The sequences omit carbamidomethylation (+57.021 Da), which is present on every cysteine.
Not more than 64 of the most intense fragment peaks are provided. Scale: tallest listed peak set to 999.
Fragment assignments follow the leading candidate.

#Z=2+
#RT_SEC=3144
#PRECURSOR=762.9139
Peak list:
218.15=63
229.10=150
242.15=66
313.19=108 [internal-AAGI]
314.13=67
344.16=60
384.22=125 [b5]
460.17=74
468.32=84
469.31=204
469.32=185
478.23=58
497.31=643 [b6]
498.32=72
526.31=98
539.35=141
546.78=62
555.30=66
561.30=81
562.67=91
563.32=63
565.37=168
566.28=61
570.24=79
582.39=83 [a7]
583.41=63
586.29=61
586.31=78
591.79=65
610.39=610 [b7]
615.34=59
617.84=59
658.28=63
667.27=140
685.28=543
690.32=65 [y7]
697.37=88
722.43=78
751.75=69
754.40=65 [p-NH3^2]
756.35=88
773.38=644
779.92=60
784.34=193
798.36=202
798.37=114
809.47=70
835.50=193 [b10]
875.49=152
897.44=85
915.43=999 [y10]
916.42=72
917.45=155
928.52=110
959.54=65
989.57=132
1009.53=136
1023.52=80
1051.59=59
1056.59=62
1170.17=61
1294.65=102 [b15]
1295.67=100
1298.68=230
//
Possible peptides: {"LAAAGILPGASGAEDVL": "85%", "something unlisted": "15%"}
Modified residues: none
Monoisotopic mass: 1523.8195 Da
Mass error: -4.1 ppm
Intensity explained: 32%
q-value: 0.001
Protein: PspA/IM30 family regulatory protein (CCNA_02447, A0A0H3CC43)
Position in protein: 205-221
Organism: Caulobacter vibrioides

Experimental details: Sample species: Caulobacter vibrioides NA1000. Sample conditions: strain: NA1000; medium: PYE. The protease here was trypsin. Source instrument: timsTOF Pro.